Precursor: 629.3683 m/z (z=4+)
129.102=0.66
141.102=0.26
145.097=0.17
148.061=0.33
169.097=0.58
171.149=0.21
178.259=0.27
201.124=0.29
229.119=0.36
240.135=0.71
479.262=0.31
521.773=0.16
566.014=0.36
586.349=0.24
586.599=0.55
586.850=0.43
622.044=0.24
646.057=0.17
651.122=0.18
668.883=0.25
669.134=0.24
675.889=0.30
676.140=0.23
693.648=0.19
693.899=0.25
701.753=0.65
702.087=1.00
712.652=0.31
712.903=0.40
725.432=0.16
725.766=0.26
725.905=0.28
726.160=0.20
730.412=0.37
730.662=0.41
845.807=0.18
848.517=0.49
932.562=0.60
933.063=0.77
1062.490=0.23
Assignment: TAPAAPAAPAPAEKTPVKKKARKSAG, probability 60%
Annotation:
- 145.097: a2
- 566.014: y16(3+)
- 586.349: y24(4+)
- 586.599: y24(4+) 13C
- 586.850: y24(4+) 13C2
- 622.044: y18(3+)
- 701.753: y21(3+)
- 702.087: y21(3+) 13C
- 725.432: y22(3+)
- 725.766: y22(3+) 13C
- 848.517: y16(2+)
- 932.562: y18(2+)
- 933.063: y18(2+) 13C

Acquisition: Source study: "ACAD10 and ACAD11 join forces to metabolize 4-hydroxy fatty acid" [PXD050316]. Taxon: Homo sapiens. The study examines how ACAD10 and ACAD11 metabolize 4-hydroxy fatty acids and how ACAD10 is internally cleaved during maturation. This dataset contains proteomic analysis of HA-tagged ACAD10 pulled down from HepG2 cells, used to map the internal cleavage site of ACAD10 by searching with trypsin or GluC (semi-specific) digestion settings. The digestion used Glu-C. The instrument in this experiment was Orbitrap Fusion Lumos; ions were fragmented by HCD.